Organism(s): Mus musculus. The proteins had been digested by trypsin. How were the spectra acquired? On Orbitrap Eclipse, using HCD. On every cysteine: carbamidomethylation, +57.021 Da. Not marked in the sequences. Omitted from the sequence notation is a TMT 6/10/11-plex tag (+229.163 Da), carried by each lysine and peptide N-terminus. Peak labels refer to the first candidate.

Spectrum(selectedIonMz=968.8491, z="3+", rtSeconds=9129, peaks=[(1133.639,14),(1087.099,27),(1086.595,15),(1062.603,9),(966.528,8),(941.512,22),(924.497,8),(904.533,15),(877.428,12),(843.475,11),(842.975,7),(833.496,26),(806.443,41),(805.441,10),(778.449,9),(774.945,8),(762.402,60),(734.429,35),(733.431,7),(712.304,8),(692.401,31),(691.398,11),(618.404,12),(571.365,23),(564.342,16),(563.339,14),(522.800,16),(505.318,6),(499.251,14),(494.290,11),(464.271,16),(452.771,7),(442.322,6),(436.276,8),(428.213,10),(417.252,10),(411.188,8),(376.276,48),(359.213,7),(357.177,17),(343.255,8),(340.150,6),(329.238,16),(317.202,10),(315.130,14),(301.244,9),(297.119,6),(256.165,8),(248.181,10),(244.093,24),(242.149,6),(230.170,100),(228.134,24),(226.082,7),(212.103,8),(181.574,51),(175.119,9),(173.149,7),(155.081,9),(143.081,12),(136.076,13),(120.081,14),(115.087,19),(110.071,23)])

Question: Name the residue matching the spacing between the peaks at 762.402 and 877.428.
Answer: That is a gap of 115.026, so it matches aspartate (D) (residue mass 115.027).

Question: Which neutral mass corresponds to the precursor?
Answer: 2903.525 Da. Working: subtract the proton mass 1.00728 from the m/z, then multiply by 3.

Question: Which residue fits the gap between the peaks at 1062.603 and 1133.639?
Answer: The separation is 71.036, consistent with alanine (A) at residue mass 71.037.

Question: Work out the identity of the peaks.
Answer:
y1 +K: 376.276
y2 +E: 505.318
y4 +PC: 762.402
y5 +D: 877.428
b1 +V: 329.238
b2 +L: 442.322
b3 +E: 571.365
b4 +Y: 734.429
b5 +V: 833.496
b6 +A: 904.533
b8 +TG: 1062.603
b9 +A: 1133.639
a1: 301.244
int(GPG): 212.103
int(GAL): 242.149
int(LQD): 357.177
Imm-Y: 136.076
whole tag: 230.170

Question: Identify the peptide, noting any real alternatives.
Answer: VLEYVATGALLTDGPGLQDPCEK (0.99)

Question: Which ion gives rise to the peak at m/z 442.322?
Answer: At m/z 442.322 the ion is b2, which denotes the first 2 residues (VL), charge 1+.